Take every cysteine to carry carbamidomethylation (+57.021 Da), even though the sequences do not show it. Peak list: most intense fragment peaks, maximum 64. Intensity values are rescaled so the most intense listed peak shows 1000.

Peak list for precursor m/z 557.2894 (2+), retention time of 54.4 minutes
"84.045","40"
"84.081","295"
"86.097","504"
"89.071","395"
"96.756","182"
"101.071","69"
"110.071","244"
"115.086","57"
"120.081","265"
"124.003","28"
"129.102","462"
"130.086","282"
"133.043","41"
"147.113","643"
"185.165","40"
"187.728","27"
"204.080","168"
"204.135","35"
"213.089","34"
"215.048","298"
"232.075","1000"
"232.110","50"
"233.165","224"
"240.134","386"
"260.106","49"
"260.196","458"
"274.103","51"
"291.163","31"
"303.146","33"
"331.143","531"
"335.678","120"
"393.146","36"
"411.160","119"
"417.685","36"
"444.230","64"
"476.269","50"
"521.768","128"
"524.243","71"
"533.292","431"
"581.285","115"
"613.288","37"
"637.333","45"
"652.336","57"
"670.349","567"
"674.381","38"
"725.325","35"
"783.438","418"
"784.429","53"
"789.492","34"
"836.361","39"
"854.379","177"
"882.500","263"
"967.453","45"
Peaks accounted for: b2 (232.075), y1 (147.113), y6 (670.349), b3 (331.143), Imm-L/I (86.097), y1-H2O (129.102), y2 (260.196), y5 (533.292), y7 (783.438), Imm-K-NH3 (84.081), y1-NH3 (130.086), y8 (882.500), Imm-H (110.071), b8 (854.379), a2 (204.080), y9^2 (521.768), y6^2 (335.678), int. HGSE (411.160), b5 (581.285), b4 (444.230), y6-H2O (652.336), int. GSE (274.103), y4 (476.269), int. CV-CO (232.110), int. CV (260.106), b9 (967.453), Imm-C(cam) (133.043), Imm-E-H2O (84.045), b8-H2O (836.361), a3 (303.146)
Potential peptides:
1) ACVIHGSELK	very strong, 99%
PTMs: only the fixed ones | Error: -0.5 ppm | Bond coverage: 8 of 9 | Precursor neutral mass: 1112.564 Da | Order not shown by the fragments: S7-E8

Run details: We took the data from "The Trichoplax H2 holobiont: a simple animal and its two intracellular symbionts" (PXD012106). The sample was taken from Trichoplax sp. H2. The sample: material: whole animals. The peptides result from digestion with trypsin. Acquisition details: instrument Q Exactive, fragmentation HCD.